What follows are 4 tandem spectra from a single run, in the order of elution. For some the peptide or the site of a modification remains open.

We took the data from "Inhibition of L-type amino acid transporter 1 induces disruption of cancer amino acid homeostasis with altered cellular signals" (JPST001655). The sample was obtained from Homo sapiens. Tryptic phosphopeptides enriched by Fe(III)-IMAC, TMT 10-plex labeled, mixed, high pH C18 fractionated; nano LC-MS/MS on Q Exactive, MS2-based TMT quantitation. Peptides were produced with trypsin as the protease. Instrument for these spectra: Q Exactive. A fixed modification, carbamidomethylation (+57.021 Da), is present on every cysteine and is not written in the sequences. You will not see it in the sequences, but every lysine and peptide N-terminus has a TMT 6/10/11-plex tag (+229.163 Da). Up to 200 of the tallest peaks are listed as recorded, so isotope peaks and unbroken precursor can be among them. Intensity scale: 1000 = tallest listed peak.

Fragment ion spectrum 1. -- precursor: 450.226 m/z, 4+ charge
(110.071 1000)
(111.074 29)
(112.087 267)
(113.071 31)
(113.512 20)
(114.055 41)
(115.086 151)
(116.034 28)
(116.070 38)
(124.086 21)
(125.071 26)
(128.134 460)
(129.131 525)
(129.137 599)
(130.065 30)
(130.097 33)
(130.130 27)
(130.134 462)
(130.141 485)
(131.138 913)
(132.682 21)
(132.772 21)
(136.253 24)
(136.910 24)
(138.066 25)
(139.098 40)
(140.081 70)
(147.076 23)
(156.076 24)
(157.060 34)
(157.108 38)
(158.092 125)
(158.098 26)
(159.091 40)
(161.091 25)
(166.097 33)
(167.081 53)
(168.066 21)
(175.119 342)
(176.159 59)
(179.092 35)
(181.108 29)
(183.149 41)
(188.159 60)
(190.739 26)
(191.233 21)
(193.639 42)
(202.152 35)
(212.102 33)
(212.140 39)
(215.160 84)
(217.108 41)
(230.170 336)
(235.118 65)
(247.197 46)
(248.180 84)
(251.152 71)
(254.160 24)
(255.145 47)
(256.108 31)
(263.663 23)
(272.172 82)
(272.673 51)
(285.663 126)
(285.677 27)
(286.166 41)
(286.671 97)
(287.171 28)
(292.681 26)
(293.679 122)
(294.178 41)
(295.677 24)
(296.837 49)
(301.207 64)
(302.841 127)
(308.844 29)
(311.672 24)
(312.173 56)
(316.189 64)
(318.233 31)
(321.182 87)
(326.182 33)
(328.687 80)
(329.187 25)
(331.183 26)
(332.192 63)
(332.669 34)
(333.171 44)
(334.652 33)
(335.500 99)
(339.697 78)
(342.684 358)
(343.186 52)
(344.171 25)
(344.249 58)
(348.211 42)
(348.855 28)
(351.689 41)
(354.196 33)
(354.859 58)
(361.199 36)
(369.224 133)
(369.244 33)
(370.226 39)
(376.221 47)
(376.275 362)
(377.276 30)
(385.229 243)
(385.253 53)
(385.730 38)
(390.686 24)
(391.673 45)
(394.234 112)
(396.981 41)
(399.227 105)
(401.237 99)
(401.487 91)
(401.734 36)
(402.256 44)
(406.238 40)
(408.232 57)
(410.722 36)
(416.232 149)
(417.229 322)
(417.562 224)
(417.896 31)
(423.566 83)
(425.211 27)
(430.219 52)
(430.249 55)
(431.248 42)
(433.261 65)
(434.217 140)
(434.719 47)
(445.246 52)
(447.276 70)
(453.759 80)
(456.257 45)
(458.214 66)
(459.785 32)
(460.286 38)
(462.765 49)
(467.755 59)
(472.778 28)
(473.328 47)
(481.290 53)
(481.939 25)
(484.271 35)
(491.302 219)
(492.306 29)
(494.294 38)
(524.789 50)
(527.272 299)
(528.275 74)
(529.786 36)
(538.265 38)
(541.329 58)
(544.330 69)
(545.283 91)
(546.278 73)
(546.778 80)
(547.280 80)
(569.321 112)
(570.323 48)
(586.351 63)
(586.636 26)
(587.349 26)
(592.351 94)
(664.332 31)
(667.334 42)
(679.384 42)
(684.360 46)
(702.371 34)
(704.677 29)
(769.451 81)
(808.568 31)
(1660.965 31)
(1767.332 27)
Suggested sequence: RDS[Phospho]NLHSSTDK, 99%
Stretches of unproven order: L5-S7
Peak identities: 110.071: immonium H, 111.074: immonium H 13C, 112.087: immonium R-NH3, 128.134: tag reporter, 129.131: tag reporter, 129.137: tag reporter, 130.130: tag reporter, 130.134: tag reporter, 130.141: tag reporter, 131.138: tag reporter, 193.639: b1++, 230.170: tag ion, 251.152: b2++, 285.663: b3-H3PO4++, 286.166: b3-H3PO4++ 13C, 334.652: b3++, 342.684: b4-H3PO4++, 343.186: b4-H3PO4++ 13C, 376.275: y1+, 377.276: y1+ 13C, 391.673: b4++, 399.227: b5-H3PO4++, 425.211: internal LHSS, 467.755: b6-H3PO4++, 484.271: b2-NH3+, 491.302: y2+, 492.306: y2+ 13C, 592.351: y3+, 679.384: y4+, 684.360: b4-H3PO4+

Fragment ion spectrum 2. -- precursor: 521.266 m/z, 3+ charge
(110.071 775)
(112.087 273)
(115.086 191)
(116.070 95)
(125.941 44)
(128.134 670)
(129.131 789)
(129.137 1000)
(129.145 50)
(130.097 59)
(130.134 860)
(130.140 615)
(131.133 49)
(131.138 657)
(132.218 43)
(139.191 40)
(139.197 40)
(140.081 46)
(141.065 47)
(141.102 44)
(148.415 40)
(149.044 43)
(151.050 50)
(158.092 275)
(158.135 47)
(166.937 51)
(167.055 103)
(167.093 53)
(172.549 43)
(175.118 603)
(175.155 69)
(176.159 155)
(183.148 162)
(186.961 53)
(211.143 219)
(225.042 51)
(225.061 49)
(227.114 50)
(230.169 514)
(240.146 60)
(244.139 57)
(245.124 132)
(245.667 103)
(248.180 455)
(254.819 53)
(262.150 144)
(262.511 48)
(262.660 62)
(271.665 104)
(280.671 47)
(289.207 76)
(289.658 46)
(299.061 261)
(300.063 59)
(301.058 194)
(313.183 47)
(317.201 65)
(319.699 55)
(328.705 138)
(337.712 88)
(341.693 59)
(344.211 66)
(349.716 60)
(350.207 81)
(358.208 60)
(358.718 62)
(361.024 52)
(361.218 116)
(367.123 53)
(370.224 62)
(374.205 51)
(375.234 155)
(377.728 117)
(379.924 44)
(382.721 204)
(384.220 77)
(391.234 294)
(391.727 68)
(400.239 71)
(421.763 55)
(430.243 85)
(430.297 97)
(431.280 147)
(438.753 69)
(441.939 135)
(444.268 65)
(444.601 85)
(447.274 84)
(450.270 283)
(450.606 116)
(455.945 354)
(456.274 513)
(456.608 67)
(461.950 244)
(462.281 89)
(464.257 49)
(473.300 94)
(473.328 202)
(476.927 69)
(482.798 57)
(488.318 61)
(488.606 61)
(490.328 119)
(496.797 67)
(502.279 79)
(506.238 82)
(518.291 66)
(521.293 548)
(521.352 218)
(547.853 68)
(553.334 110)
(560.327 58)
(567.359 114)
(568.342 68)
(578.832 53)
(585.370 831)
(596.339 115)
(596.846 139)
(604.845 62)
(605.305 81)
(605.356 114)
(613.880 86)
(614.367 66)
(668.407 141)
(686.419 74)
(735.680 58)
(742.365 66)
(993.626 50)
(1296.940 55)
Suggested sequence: SRS[Phospho]RT[Phospho]PLISR, 98%
Stretches of unproven order: S3-T5
Peak identities: 112.087: immonium R-NH3, 128.134: tag reporter, 129.131: tag reporter, 129.137: tag reporter, 129.145: tag reporter, 130.134: tag reporter, 130.140: tag reporter, 131.133: tag reporter, 131.138: tag reporter, 158.092: y1-NH3+, 175.118: y1+, 230.169: tag ion, 244.139: y2-H2O+, 245.124: y2-NH3+, 262.150: y2+, 271.665: b3-H3PO4++, 289.207: a1+, 317.201: b1+, 349.716: b4-H3PO4++, 358.208: y3-NH3+, 375.234: y3+, 456.274: b2-NH3+, 473.300: b2+, 488.318: y4+, 488.606: precursor-H3PO4+++, 567.359: y5-H2O+, 568.342: y5-NH3+, 585.370: y5+, 668.407: y6-H3PO4+

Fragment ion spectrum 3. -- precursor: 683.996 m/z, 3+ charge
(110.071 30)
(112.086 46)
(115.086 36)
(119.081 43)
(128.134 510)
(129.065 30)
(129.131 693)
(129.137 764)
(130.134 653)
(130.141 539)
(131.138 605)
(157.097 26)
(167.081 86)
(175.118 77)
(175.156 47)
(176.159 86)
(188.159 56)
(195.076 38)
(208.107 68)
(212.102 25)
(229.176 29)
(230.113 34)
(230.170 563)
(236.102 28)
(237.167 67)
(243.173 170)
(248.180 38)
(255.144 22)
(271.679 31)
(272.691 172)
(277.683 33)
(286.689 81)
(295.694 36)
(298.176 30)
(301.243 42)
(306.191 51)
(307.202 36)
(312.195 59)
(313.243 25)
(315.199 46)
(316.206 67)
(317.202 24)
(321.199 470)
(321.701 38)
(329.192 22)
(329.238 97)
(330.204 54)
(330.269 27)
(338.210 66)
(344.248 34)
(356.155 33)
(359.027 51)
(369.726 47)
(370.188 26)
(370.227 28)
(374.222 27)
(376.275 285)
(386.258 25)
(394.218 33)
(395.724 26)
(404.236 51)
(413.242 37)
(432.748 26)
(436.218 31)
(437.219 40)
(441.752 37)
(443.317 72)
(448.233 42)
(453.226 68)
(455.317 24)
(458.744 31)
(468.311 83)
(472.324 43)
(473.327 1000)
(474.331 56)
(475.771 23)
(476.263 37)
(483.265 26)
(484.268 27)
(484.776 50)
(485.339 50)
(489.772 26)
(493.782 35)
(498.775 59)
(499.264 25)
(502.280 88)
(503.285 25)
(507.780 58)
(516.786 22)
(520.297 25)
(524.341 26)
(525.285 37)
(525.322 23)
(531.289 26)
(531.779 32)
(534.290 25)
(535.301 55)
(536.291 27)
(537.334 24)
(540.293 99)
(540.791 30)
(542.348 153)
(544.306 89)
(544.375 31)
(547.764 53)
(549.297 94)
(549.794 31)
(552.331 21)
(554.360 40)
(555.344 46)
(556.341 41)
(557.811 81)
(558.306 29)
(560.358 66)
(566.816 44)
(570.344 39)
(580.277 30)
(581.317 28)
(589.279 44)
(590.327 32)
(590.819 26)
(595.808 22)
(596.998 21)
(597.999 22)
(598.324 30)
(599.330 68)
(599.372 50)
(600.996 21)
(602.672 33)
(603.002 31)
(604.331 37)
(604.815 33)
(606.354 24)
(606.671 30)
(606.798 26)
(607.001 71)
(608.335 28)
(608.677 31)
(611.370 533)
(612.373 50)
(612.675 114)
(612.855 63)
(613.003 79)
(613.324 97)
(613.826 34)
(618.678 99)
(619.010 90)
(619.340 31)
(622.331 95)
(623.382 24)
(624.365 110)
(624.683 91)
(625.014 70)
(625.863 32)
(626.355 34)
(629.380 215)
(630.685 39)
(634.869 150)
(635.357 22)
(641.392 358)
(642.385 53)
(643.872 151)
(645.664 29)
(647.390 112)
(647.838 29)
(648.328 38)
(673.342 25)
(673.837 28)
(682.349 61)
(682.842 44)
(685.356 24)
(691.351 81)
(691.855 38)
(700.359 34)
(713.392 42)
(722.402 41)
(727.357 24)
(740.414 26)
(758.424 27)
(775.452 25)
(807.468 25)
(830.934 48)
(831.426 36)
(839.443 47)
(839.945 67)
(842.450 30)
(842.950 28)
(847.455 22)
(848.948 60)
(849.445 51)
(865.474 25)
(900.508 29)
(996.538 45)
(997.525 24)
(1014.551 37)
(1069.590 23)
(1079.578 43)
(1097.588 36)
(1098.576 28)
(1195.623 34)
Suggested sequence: VRSS[Phospho]PSGNTQSS[Phospho]PK, 60% / VRSS[Phospho]PSGNTQS[Phospho]SPK, 35%
The peaks do not settle the modification site.
Peak identities under the best match: 112.086: immonium R-NH3, 128.134: tag reporter, 129.131: tag reporter, 129.137: tag reporter, 130.134: tag reporter, 130.141: tag reporter, 131.138: tag reporter, 212.102: internal TQ-H2O, 230.113: internal TQ, 230.170: tag ion, 237.167: y2++, 243.173: b2++, 271.679: y3-H3PO4++, 277.683: b3-H2O++, 286.689: b3++, 301.243: a1+, 321.199: b4-H3PO4++, 321.701: b4-H3PO4++ 13C, 329.238: b1+, 356.155: internal PSGN, 369.726: b5-H3PO4++, 370.188: b4++, 370.227: b5-H3PO4++ 13C, 376.275: y1+, 413.242: b6-H3PO4++, 441.752: b7-H3PO4++, 453.226: b6-H2O++, 455.317: y2-H2O+, 468.311: b2-NH3+, 473.327: y2+, 474.331: y2+ 13C, 485.339: b2+, 498.775: b8-H3PO4++, 542.348: y3-H3PO4+, 544.375: a3+, 547.764: b8++, 549.297: b9-H3PO4++, 549.794: b9-H3PO4++ 13C, 554.360: b3-H2O+, 555.344: b3-NH3+, 589.279: b9-H2O++, 613.324: b10-H3PO4++, 613.826: b10-H3PO4++ 13C, 629.380: y4-H3PO4+, 641.392: b4-H3PO4+, 727.357: y4+, 996.538: b8-H3PO4+, 1097.588: b9-H3PO4+

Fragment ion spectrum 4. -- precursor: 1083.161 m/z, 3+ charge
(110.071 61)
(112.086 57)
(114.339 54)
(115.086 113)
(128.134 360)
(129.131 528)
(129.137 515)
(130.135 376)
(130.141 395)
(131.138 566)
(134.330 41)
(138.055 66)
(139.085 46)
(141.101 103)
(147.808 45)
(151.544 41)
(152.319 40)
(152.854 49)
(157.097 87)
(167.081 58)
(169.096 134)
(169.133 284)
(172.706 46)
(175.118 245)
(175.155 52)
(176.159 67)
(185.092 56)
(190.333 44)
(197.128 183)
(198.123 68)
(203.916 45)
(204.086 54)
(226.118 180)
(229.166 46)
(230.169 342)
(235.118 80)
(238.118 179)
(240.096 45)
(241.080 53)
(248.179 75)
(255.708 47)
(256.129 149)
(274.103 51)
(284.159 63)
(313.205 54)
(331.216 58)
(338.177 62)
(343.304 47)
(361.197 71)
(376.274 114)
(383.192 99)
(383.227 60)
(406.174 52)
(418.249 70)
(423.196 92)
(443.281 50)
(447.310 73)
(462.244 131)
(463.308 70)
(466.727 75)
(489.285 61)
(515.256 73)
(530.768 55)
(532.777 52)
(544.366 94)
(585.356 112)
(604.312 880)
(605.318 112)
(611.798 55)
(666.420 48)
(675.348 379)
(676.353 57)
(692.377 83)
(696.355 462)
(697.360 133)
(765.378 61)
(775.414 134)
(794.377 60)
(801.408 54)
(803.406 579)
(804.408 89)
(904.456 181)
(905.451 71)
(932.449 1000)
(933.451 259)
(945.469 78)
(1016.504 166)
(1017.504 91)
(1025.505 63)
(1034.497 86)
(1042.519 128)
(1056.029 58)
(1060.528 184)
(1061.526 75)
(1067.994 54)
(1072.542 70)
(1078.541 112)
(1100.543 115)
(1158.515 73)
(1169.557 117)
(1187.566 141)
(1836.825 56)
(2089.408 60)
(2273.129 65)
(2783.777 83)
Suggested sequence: TSADAQEPASPVVSPQQS[Phospho]PPTS[Phospho]PHTWR, 85% / TSADAQEPASPVVS[Phospho]PQQSPPTS[Phospho]PHTWR, 10%
The peaks do not settle the modification site.
Stretches of unproven order: P8-A9, P11-S18, P19-S22, P23-H24
Peak identities under the best match: 110.071: immonium H, 112.086: immonium R-NH3, 128.134: tag reporter, 129.131: tag reporter, 129.137: tag reporter, 130.135: tag reporter, 130.141: tag reporter, 131.138: tag reporter, 141.101: internal PA-CO, 157.097: internal SP-CO, 167.081: internal SP-H2O, 169.096: internal PA, 169.133: internal PV-CO, 175.118: y1+, 185.092: internal SP, 197.128: internal PV, 198.123: internal PQ-CO, 226.118: internal PQ, 230.169: tag ion, 235.118: internal PH, 238.118: internal PAS-H2O, 256.129: internal PAS, 274.103: internal SAD, 284.159: internal SPV, 331.216: b1+, 361.197: y2+, 383.192: y6-H3PO4++, 383.227: internal SPVV, 418.249: b2+, 462.244: y3+, 489.285: b3+, 530.768: y9-H3PO4++, 604.312: b4+, 605.318: b4+ 13C, 675.348: b5+, 676.353: b5+ 13C, 696.355: y5+, 697.360: y5+ 13C, 765.378: y6-H3PO4+, 775.414: a6+, 803.406: b6+, 804.408: b6+ 13C, 904.456: a7+, 905.451: a7+ 13C, 932.449: b7+, 933.451: b7+ 13C, 1060.528: y9-H3PO4+, 1061.526: y9-H3PO4+ 13C, 1072.542: a9+, 1100.543: b9+, 1158.515: y9+, 1169.557: b10-H2O+, 1187.566: b10+